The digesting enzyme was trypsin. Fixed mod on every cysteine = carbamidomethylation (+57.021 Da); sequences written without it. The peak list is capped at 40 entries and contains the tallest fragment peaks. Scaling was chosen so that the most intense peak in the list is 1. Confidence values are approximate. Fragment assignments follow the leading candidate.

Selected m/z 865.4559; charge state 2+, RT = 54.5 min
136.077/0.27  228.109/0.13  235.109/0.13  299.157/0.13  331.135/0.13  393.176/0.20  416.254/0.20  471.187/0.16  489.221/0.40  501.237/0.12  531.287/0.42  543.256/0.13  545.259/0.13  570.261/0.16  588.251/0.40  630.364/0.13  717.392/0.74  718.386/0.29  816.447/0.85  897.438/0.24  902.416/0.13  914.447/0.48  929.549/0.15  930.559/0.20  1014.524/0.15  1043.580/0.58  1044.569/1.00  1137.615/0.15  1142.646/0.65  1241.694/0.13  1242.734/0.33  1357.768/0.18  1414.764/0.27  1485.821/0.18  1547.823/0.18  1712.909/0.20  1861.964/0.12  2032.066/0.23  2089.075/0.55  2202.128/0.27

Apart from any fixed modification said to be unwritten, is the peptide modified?
No modification to report.

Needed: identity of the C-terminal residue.
Arginine (R).

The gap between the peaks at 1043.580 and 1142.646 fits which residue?
It works out to 99.066, which fits valine (V) (residue mass 99.068).

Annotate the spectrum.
{"y3 +IQR": 416.25, "y4 +D": 531.29, "y5 +V": 630.36, "y6 +S": 717.39, "y7 +V": 816.45, "y8 +L": 929.55, "y9 +N": 1043.58, "y10 +V": 1142.65, "b7": 588.25, "b10 +VNL": 914.45, "b6-H2O": 471.19, "b7-H2O": 570.26, "b10-NH3": 897.44}

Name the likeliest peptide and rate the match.
SSAAGDVVNLVSVDIQR
Posterior probability: 0.99

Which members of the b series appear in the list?
b7 and b10.

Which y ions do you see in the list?
y3, y4, y5, y6, y7, y8, y9 and y10.

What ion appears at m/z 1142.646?
Peak m/z 1142.646 -> y10: the last 10 residues (VNLVSVDIQR), charge 1+.